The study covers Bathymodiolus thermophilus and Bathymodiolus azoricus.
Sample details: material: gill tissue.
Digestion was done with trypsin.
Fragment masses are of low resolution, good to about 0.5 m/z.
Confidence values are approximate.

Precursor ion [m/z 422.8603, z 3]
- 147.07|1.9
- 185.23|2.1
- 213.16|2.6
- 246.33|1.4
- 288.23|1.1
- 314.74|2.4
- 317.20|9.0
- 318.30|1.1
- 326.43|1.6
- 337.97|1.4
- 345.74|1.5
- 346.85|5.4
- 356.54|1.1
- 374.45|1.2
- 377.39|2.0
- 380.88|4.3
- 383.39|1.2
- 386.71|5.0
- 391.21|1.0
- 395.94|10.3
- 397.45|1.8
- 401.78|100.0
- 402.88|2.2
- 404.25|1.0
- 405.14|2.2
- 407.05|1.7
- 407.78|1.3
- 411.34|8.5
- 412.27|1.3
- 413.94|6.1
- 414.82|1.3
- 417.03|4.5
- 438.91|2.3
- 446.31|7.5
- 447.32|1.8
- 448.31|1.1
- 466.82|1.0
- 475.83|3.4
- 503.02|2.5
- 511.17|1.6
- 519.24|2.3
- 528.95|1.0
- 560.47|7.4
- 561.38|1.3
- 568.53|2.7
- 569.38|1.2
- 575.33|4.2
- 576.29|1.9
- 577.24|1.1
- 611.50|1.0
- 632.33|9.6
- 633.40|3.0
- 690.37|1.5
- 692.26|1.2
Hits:
- M(+15.99)DKWDEEAVK (prob. 99%)
Mods: oxidation on M1; Elemental formula: C54H83N13O20S; Error: -0.6 ppm; Measured neutral mass: 1265.559 Da; Residues whose order the peaks leave open: M1-K3, W4-D5, A8-K10
Fragment ions: 317.20 y3, 411.34 b6++, 446.31 y4, 346.85 b5++, 417.03 parent-H2O+++, 575.33 y5, 475.83 b7++, 438.91 y7++, 576.29 y5 isotope, 447.32 y4 isotope